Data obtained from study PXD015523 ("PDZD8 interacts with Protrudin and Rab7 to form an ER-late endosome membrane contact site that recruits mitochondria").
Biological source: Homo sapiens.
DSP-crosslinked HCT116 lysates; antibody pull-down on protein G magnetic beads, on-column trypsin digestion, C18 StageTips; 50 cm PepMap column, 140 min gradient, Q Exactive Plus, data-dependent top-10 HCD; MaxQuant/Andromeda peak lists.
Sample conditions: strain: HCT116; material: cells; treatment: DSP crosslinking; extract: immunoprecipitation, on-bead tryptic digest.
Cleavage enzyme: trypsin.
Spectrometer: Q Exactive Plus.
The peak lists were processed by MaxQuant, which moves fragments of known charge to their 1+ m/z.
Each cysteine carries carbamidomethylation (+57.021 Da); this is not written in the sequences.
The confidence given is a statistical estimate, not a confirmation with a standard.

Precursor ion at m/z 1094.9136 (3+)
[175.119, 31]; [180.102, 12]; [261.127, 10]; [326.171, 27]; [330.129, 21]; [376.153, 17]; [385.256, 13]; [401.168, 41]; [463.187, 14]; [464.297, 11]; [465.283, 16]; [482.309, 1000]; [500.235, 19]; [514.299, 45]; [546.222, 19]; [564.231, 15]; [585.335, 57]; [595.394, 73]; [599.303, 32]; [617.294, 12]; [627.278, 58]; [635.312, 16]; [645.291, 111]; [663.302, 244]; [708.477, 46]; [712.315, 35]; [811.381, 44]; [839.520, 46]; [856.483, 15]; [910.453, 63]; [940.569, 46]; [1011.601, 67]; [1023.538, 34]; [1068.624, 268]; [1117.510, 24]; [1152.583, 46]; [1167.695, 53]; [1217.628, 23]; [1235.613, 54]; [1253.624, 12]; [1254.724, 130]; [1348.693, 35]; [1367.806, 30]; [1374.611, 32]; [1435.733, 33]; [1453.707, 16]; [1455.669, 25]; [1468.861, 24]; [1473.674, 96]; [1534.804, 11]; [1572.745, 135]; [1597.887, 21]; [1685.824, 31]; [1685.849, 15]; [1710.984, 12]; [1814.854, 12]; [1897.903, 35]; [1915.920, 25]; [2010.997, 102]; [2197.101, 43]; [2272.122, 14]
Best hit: LM[Oxidation]DSTVPDEIQEVVIETLSVGATMLLPPLR
Conf.: firm, 99%
Modified residues: oxidation on M2
Elemental formula: C144H244N34O48S2
Mass error: +1.6 ppm
Source protein: Probable E3 ubiquitin-protein ligase HERC1 (HERC1, Q15751)
Protein positions: 829-858
Species: Homo sapiens
Precursor neutral mass: 3281.719 Da
Peak annotations:
- 175.12: y1
- 261.13: b2
- 376.15: b3
- 385.26: y3
- 463.19: b4
- 464.30: y4-H2O
- 465.28: y4-NH3
- 482.31: y4
- 500.24: b5-CH4SO
- 546.22: b5-H2O
- 564.23: b5
- 595.39: y5
- 599.30: b6-CH4SO
- 635.31: a6
- 645.29: b6-H2O
- 663.30: b6
- 708.48: y6
- 712.32: internal PDEIQE
- 811.38: b8-CH4SO
- 839.52: y7
- 940.57: y8
- 1011.60: y9
- 1068.62: y10
- 1117.51: b10
- 1167.70: y11
- 1254.72: y12
- 1367.81: y13
- 1374.61: b12
- 1455.67: b13-H2O
- 1468.86: y14
- 1473.67: b13
- 1572.75: b14
- 1597.89: y15
- 1685.82: b15
- 1710.98: y16
- 1897.90: b17-H2O
- 1915.92: b17
- 2011.00: b18-H2O
- 2197.10: b20-H2O
- 2272.12: b21